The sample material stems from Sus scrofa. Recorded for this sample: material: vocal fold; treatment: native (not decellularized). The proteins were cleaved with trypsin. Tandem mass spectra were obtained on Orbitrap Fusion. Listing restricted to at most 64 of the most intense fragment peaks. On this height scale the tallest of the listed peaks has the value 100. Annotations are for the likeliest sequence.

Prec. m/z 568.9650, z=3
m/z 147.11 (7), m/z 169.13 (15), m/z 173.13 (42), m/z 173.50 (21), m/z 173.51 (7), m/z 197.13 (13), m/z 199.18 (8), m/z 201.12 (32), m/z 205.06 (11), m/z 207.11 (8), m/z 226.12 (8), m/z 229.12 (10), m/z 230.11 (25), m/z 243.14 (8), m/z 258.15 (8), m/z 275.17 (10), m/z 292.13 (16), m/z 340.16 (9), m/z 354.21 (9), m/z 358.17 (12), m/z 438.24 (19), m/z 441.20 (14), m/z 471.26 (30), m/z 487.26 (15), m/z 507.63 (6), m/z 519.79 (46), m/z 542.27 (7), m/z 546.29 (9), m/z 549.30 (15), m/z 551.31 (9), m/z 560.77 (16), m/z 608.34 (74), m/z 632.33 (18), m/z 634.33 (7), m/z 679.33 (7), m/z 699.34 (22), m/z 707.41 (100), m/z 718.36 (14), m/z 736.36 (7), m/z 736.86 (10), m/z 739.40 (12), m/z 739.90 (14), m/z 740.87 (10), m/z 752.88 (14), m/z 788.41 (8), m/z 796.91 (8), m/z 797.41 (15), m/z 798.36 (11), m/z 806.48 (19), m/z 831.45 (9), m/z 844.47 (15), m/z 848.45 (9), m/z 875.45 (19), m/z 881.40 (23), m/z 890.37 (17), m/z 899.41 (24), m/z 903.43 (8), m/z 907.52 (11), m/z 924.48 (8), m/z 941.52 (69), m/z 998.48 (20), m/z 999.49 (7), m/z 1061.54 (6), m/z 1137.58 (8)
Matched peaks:
| m/z | ion |
|---|---|
| 147.11 | y1 |
| 226.12 | b2-NH3 |
| 243.14 | b2 |
| 258.15 | y2-NH3 |
| 275.17 | y2 |
| 340.16 | b3-H2O |
| 354.21 | y6++ |
| 358.17 | b3 |
| 438.24 | y3 |
| 441.20 | b8-H2O++ |
| 608.34 | y5 |
| 634.33 | b12++ |
| 707.41 | y6 |
| 798.36 | b7 |
| 806.48 | y7 |
| 881.40 | b8-H2O |
| 899.41 | b8 |
| 907.52 | y8 |
| 998.48 | b9 |
| 1137.58 | y10 |
Match: NKDPLN[Deamidated]DTVVGLYQK, 95%
Theoretical neutral mass: 1703.8730 Da
Mass error: +0.1 ppm
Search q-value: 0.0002